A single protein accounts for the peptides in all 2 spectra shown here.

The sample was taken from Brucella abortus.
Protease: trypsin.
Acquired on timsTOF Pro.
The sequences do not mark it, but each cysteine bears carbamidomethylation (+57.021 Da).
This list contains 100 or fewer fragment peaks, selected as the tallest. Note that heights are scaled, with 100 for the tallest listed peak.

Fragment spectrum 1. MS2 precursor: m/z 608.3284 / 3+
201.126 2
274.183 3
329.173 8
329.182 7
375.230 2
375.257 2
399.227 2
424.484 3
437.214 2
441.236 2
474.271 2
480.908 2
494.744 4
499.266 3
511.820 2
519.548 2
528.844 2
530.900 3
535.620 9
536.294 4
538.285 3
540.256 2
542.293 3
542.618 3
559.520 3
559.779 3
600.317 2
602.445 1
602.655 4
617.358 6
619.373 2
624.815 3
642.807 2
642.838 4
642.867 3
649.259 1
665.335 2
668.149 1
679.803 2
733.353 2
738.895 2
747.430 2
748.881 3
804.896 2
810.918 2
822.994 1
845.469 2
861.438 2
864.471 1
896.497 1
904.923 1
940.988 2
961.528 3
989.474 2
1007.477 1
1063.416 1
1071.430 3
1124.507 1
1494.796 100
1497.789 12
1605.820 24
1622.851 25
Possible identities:
#1 SLQPISTHNVEELTVR: 0.99
Peak assignments:
ion	m/z
b2	201.126
y2	274.183
b3	329.182
y3	375.230
internal PIST	399.227
prec-NH3^3	602.655
y5	617.358
y11^2	642.838
y13-H2O^2	738.895
y7	845.469
b8	864.471
y13	1494.796
y14-NH3	1605.820
y14	1622.851

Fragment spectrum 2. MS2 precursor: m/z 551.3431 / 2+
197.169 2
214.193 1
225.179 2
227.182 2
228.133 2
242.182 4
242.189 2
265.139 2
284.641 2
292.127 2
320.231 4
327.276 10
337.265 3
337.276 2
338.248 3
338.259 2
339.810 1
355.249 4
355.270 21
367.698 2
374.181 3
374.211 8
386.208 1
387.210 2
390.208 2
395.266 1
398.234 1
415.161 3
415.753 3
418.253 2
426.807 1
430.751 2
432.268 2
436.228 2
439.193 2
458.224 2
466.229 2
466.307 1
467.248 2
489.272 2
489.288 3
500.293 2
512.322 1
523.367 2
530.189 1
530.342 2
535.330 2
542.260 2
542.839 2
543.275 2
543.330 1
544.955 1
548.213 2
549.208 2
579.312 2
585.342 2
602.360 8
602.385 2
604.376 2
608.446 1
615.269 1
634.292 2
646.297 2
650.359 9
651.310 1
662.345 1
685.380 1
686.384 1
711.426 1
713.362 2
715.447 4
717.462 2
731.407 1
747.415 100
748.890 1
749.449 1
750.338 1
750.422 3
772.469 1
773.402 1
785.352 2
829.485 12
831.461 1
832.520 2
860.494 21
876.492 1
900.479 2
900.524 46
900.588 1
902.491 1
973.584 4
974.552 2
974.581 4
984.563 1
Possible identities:
#1 KLIPALYQR: 0.99
Peak assignments:
ion	m/z
a2	214.193
b2	242.189
internal YQ	292.127
a3	327.276
b3-H2O	337.265
b3-NH3	338.248
b3	355.270
y6^2	374.211
internal LIPA	395.266
y7^2	430.751
b5	523.367
prec-NH3^2	542.839
y5	650.359
y6	747.415
y7	860.494
y8	973.584
y8 M+1	974.581
Probably mixed in: TVAGGLLVQSR/2 at m/z 550.83, with y3 390.208, y5 602.360, y6 715.447, y7 772.469, y8 829.485, y9 900.524

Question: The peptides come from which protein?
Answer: Glucose-6-phosphate 1-dehydrogenase (zwf, Q578Q7).

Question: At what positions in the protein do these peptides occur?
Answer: KLIPALYQR (26-34), SLQPISTHNVEELTVR (273-288).

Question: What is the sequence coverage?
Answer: Coverage = 25/491 residues = 5%.